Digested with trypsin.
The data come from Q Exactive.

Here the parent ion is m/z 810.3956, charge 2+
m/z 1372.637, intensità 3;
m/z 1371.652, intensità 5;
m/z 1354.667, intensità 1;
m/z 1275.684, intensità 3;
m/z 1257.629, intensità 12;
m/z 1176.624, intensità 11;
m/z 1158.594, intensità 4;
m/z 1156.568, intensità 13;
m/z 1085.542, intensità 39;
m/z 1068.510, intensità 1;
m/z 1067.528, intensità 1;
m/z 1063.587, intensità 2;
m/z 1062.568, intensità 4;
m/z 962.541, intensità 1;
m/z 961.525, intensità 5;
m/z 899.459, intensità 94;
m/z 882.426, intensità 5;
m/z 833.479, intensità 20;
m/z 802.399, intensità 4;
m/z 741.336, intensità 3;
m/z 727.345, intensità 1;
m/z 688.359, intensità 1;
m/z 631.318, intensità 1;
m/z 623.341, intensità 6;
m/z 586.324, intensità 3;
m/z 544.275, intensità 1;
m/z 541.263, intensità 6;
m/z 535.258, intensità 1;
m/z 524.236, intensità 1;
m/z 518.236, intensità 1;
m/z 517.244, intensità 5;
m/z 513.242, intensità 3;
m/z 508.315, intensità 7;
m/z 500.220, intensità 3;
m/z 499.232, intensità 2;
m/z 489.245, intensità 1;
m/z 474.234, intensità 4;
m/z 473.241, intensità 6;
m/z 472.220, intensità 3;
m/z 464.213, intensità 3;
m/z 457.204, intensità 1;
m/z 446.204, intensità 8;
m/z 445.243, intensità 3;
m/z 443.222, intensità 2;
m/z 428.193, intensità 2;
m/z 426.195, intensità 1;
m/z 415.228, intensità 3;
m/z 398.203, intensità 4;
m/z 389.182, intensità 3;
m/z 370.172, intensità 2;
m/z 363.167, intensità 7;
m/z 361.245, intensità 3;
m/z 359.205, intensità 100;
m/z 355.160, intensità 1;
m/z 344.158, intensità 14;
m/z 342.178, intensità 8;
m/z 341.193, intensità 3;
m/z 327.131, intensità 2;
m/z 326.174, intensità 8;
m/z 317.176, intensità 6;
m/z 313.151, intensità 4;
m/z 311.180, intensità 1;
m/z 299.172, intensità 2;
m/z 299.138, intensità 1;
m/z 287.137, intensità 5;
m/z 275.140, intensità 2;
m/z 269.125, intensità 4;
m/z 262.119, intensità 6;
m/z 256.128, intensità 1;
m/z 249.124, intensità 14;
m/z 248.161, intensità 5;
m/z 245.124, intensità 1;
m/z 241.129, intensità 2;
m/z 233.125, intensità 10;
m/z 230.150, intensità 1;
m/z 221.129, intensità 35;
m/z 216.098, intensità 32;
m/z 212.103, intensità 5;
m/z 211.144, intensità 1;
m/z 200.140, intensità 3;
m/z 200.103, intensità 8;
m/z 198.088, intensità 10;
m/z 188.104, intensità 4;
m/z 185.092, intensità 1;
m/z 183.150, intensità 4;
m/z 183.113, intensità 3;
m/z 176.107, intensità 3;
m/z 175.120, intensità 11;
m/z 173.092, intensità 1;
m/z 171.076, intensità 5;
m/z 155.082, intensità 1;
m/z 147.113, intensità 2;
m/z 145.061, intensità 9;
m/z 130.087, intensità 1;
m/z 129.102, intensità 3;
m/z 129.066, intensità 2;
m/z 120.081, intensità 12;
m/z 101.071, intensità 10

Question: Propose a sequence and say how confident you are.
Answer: TFNTAWPNTLDPSR - 0.99

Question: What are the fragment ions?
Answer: 120.081: F immonium | 155.082: internal-TA-H2O | 173.092: internal-TA | 175.120: y1 | 185.092: internal-PS | 188.104: internal-NT-CO | 198.088: internal-NT-H2O | 212.103: internal-PN | 216.098: internal-NT | 221.129: a2 | 245.124: y2-NH3 | 249.124: b2 | 262.119: internal-FN | 269.125: internal-NTA-H2O | 287.137: internal-NTA | 313.151: internal-PNT | 326.174: internal-LDP | 341.193: y3-H2O | 342.178: y3-NH3 | 359.205: y3 | 363.167: b3 | 446.204: b4-H2O | 457.204: y4-NH3 | 464.213: b4 | 474.234: y4 | 499.232: internal-WPNT | 517.244: b5-H2O | 535.258: b5 | 541.263: internal-PNTLD | 688.359: y6 | 802.399: y7 | 882.426: y8-NH3 | 899.459: y8 | 1067.528: y9-H2O | 1068.510: y9-NH3 | 1085.542: y9 | 1156.568: y10 | 1257.629: y11 | 1371.652: y12

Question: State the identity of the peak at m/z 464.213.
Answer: The ion b4 gives the peak at m/z 464.213; it corresponds to the first 4 residues (TFNT), charge 1+.

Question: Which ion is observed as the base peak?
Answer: At m/z 359.205: y3, corresponding to the last 3 residues (PSR), charge 1+.

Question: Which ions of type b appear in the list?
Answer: b2, b3, b4 and b5.